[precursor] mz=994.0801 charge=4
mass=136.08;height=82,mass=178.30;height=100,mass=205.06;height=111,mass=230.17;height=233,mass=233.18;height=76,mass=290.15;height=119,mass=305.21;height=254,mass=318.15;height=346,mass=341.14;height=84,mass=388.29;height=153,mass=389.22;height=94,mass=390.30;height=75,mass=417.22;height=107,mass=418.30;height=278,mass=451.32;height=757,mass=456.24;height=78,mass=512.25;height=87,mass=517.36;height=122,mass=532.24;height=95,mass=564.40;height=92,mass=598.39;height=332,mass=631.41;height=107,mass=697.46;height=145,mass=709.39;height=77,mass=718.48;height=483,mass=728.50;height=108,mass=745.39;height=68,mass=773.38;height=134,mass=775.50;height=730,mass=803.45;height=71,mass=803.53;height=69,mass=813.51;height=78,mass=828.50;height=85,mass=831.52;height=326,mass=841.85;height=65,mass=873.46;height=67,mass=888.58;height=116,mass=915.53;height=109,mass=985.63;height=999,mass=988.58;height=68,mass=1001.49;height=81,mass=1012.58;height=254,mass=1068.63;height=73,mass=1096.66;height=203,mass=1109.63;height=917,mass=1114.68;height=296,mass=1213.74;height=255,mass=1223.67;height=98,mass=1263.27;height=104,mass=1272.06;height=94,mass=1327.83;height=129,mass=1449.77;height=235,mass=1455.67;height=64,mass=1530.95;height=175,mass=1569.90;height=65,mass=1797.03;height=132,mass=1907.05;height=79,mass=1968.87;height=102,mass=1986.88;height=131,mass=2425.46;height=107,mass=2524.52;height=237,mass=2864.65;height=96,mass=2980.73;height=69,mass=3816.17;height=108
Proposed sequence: (tmtpro)-LVNSLYPEGSK(tmtpro)PVK(tmtpro)VPENPPSMVFK(tmtpro) (very high, 99%)
Modified residues: a TMTpro tag on the N-terminus, a TMTpro tag on K11, a TMTpro tag on K14 and a TMTpro tag on K25; Calculated mass: 3972.2905 Da; Precursor mass error: +0.2 ppm; Bond coverage: 15 of 24; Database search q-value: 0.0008; Source protein: Transgelin (Tagln, P37804); Position in protein: 65-89; Observed mass: 3972.291 Da
What each peak is: imm(Y) = 136.08; intact tag = 305.21; int(SMV) = 318.15; int(PEN) = 341.14; a1 = 390.30; b1 = 418.30; y1 = 451.32; int(PPSMV) = 512.25; b2 = 517.36; y2 = 598.39; b3 = 631.41; y3 = 697.46; int(PVK(tmtpro)V) = 728.50; int(PEGSK(tmtpro)) = 803.45; a5 = 803.53; b5-H2O = 813.51; y4 = 828.50; b5 = 831.52; y5 = 915.53; y6 = 1012.58; y7 = 1109.63; y8 = 1223.67; y10 = 1449.77; b11 = 1797.03; b14 = 2425.46; b15 = 2524.52; b18 = 2864.65

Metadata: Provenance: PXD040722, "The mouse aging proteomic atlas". This sample is of Mus musculus origin. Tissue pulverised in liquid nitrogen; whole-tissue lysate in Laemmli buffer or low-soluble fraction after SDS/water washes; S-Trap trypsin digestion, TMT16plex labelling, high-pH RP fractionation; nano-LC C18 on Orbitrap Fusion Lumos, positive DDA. Sample details: strain: C57BL/6J; genotype: wild type; mixed in run: ages 6, 15, 24 and 30 months. Proteins were proteolysed with trypsin. Acquisition was done on Orbitrap Fusion Lumos.